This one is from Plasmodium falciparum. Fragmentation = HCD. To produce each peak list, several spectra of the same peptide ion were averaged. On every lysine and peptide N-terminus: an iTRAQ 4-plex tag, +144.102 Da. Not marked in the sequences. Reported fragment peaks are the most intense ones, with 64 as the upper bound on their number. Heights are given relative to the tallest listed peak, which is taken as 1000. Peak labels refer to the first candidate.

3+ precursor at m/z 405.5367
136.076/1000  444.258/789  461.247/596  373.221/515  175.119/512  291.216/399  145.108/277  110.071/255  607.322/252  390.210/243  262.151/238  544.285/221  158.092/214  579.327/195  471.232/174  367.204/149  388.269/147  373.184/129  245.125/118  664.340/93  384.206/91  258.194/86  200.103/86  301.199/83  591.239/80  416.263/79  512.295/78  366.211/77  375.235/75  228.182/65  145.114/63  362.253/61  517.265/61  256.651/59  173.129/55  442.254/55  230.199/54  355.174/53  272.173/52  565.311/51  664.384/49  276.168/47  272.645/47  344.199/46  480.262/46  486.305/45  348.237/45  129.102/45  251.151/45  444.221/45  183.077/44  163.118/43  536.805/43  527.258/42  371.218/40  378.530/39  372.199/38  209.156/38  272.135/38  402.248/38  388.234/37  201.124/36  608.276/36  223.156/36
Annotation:
175.119 y1+ +R
262.151 y2+ +S
390.210 y3+ +Q
461.247 y4+ +A
258.194 b1+ +I
373.221 b2+ +D
444.258 b3+ +A
607.322 b4+ +Y
158.092 y1-NH3+
245.125 y2-NH3+
372.199 y3-H2O+
373.184 y3-NH3+
444.221 y4-NH3+
544.285 y5-CH4SO+
230.199 a1+
416.263 a3+
579.327 a4+
384.206 precursor-CH4SO+++
200.103 int(AQ)
136.076 Imm-Y
145.108 tag ion
Peptide candidates:
1. IDAYM[Oxidation]AQSR	99%
Mods: oxidation on M5
Molecular formula: C48[13C]3H83N14[15N]O17S
Calculated mass: 1213.5883 Da
Intensity explained: 65%